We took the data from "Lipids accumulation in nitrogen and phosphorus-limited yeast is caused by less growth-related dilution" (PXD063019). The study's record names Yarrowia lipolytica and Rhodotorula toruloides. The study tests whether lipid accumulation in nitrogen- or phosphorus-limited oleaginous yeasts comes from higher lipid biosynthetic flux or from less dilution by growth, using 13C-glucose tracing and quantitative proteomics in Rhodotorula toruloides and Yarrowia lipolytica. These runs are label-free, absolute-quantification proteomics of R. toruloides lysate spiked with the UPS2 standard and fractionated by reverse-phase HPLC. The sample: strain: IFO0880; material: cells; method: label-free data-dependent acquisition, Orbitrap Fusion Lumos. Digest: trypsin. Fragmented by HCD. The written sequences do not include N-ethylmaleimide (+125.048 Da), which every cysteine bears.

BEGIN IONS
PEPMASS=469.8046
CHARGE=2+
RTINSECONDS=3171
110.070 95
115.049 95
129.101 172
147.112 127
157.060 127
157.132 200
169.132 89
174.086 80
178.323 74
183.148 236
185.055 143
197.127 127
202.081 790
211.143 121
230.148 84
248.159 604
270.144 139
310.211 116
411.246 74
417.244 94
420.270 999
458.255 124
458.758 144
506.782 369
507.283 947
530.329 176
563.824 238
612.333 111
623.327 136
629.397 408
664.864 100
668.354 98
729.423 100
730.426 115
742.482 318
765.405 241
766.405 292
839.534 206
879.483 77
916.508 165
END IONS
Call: VPIVLVGNK
Probability: 0.80
Close rivals: VPLVLVGNK (0.20)
Neutral mass: 937.595 Da
Matched peaks under the best match:
y1-H2O: 129.10
y1: 147.11
a2: 169.13
b2: 197.13
b3: 310.21
y4: 417.24
y8^2: 420.27
y5: 530.33
y6: 629.40
y7: 742.48
y8: 839.53